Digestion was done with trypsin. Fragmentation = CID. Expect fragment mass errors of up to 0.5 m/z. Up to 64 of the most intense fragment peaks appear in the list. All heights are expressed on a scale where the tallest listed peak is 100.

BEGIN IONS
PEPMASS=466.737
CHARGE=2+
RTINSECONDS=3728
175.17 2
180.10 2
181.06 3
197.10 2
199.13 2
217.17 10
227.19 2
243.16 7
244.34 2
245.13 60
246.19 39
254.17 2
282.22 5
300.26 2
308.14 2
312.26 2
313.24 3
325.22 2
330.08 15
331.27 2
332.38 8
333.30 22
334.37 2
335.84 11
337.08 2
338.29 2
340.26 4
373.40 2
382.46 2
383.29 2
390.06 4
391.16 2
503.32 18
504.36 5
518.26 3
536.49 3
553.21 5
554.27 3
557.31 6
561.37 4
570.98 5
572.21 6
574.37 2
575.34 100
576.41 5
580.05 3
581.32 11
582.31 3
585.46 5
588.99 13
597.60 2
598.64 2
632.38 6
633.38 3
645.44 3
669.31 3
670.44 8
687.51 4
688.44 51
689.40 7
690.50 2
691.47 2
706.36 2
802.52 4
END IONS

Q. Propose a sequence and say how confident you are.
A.
1) DEILTDAR	99%

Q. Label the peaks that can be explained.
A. y5 (575.34), b2 (245.13), y6 (688.44), y2 (246.19), a3 (330.08), y6-18(2+) (335.84), a2 (217.17), y6-18 (670.44), y6 iso1 (689.40), y5-18 (557.31), y5 iso1 (576.41), b3-18 (340.26), b6-18 (669.31), y1 (175.17), b2-18 (227.19)

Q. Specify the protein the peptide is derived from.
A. Deoxyribodipyrimidine photolyase (B9G79_08145, A0A1Z3N7U8, Bdellovibrio bacteriovorus), residues 137 to 144.

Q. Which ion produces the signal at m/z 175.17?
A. At m/z 175.17 the ion is y1, which denotes the last residue (R), charge 1+.

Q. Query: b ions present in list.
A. b2.

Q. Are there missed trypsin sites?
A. Missed cleavages: none.